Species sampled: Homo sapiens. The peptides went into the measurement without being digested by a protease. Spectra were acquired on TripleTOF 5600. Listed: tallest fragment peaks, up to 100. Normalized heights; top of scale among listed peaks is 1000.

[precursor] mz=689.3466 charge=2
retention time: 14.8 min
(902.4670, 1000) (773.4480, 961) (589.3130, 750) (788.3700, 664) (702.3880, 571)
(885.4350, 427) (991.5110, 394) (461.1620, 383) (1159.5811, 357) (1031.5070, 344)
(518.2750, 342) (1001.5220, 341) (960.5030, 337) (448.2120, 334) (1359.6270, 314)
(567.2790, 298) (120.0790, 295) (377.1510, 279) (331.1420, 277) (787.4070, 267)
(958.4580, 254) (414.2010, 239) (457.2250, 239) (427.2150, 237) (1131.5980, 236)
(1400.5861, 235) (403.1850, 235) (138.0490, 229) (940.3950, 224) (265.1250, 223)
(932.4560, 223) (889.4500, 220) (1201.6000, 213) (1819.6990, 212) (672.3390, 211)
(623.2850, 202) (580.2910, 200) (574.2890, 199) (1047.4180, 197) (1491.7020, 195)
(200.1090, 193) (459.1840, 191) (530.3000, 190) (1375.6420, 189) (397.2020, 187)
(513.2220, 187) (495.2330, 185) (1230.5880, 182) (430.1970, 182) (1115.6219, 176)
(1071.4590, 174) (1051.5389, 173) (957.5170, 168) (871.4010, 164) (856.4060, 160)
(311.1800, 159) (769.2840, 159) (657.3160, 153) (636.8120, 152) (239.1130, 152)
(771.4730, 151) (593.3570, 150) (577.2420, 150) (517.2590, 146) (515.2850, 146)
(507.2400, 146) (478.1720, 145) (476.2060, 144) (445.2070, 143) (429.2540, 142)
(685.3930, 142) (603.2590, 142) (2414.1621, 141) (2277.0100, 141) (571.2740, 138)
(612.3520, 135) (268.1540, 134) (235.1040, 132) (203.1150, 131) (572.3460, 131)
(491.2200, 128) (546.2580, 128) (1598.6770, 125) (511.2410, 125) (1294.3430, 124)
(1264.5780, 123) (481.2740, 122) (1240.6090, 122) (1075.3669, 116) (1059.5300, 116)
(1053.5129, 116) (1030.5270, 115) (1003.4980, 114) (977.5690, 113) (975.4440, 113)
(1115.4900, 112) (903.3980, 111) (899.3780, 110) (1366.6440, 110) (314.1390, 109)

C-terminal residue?
The residue is asparagine (N).

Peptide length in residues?
Residues: 13.

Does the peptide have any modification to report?
No reportable modification.

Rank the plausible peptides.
{"FDGGVEAIATRQN": "high, 99%"}

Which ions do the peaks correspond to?
120.08 [imm F], 235.10 [a2], 377.15 [b4], 476.21 [b5], 518.28 [y4], 571.27 [y5-H2O], 589.31 [y5], 685.39 [y6-NH3], 702.39 [y6], 773.45 [y7], 885.44 [y8-NH3], 902.47 [y8], 1001.52 [y9], 1115.62 [y11], 1230.59 [y12]

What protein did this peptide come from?
Mannosyl-oligosaccharide 1,2-alpha-mannosidase IA (MAN1A1, P33908), residues 526 to 538.

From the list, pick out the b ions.
b4 and b5.

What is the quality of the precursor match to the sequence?
The expected m/z is 689.3415, making the error +7.4 ppm.